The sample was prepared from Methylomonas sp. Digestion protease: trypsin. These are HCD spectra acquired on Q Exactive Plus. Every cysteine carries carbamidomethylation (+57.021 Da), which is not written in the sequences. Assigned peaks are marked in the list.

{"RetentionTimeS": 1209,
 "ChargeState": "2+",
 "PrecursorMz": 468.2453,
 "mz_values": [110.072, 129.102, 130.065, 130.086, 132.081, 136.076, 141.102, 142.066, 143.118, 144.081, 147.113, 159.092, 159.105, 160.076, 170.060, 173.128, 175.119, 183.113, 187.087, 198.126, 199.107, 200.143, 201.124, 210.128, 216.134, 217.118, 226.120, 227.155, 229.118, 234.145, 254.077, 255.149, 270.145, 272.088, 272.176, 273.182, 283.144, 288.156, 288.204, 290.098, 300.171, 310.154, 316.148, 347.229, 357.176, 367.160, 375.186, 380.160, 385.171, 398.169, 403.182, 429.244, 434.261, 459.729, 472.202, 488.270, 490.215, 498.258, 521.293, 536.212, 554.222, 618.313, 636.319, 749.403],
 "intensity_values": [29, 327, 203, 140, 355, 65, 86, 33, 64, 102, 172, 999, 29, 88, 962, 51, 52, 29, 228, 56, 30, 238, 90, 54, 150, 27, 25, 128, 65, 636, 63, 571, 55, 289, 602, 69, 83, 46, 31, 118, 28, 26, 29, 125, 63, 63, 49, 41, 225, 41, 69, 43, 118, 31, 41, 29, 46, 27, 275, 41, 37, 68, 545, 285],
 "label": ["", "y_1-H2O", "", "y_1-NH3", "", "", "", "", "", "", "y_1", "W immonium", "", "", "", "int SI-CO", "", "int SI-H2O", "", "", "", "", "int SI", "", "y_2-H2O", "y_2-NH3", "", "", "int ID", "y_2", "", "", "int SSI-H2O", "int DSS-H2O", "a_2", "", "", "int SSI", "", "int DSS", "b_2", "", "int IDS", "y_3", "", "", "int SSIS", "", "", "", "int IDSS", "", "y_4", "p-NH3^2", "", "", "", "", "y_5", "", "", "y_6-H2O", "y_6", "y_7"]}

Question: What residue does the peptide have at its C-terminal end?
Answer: Lysine, i.e. K.

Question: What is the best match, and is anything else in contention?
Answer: WIDSSISK 99%

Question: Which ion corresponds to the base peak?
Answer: m/z 159.092, ion W immonium, the immonium ion of tryptophan.

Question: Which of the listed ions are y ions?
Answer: y1, y2, y3, y4, y5, y6 and y7.